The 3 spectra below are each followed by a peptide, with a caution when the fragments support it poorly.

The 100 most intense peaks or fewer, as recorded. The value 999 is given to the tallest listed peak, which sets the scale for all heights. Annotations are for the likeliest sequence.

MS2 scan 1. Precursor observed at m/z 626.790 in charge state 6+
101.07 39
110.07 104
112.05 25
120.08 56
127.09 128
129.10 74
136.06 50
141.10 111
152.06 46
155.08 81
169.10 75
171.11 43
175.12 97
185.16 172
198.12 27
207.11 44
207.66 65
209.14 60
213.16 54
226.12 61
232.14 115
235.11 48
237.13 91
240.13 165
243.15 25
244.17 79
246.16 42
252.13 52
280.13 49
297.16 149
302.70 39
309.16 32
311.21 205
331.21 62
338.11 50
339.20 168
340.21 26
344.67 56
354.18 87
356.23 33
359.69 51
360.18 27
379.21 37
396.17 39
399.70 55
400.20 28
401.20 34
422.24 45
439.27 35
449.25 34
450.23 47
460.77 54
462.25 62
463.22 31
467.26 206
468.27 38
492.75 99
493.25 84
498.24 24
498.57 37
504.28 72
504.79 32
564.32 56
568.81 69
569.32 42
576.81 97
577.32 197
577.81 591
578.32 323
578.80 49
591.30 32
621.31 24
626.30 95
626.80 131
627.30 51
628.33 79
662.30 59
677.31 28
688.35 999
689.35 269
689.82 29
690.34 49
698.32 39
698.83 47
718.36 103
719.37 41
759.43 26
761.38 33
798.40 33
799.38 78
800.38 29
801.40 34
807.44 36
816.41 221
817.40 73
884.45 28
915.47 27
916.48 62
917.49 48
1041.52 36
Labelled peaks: none made
Interpretation: none found
Neutral mass: 3754.696 Da

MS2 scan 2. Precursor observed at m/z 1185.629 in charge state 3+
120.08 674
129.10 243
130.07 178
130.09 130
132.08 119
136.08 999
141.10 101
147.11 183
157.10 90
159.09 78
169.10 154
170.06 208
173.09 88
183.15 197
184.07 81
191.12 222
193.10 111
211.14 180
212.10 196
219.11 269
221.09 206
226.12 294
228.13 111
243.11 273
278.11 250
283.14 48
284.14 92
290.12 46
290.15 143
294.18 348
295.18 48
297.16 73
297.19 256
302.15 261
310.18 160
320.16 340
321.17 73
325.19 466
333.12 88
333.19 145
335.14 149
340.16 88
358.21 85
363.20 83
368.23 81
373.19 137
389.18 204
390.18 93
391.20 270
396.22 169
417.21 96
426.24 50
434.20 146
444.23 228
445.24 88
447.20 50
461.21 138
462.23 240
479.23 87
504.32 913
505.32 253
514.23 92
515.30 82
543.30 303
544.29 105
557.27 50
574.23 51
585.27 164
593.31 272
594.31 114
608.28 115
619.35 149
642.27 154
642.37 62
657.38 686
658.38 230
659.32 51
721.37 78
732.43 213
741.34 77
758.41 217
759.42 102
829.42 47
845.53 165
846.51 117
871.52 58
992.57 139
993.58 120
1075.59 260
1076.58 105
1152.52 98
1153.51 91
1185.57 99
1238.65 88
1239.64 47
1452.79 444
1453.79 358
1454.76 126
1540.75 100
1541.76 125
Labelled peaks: none made
Interpretation: unidentified
Neutral mass: 3553.865 Da

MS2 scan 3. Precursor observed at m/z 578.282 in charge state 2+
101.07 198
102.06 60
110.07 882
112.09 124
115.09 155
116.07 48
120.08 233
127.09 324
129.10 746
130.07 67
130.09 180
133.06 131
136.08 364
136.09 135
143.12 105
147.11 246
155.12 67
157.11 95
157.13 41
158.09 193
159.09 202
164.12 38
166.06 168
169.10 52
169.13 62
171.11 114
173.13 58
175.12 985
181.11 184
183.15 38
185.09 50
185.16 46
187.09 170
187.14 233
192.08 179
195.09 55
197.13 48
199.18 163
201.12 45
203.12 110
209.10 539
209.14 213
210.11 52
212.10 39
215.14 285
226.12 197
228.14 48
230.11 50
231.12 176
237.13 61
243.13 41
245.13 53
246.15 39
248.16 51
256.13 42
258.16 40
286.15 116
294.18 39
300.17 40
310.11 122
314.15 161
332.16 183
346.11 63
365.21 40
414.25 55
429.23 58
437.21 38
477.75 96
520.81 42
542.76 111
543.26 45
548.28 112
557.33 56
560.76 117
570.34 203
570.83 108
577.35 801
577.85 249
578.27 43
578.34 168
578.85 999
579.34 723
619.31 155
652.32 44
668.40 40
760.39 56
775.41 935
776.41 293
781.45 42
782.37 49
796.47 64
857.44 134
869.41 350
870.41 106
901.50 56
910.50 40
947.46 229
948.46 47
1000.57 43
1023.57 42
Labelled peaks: 175.12 is y1, 437.21 is y3, 775.41 is y6, 947.46 is y8, 542.76 is y9++, 209.10 is b2, 157.11 is y1-H2O, 158.09 is y1-NH3, 181.11 is a2, 310.11 is internal HGD, 101.07 is immonium Q, 110.07 is immonium H, 112.09 is immonium R-NH3, 120.08 is immonium F, 210.11 is b2 iso1, 543.26 is y9++ iso1, 776.41 is y6 iso1, 948.46 is y8 iso1
Interpretation: AHGDPQLFDR [0.60]
Neutral mass: 1154.549 Da

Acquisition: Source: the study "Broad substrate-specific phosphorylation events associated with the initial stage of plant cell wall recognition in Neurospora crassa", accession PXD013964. The sample is from Neurospora crassa. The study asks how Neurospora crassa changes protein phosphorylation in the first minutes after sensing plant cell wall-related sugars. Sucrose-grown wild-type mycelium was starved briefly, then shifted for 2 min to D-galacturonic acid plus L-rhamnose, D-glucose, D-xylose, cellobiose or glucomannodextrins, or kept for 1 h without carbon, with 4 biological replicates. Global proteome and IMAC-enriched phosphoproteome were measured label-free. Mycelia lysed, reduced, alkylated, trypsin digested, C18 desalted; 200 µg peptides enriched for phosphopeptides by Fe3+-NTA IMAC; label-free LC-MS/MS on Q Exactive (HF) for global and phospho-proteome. The digestion used trypsin.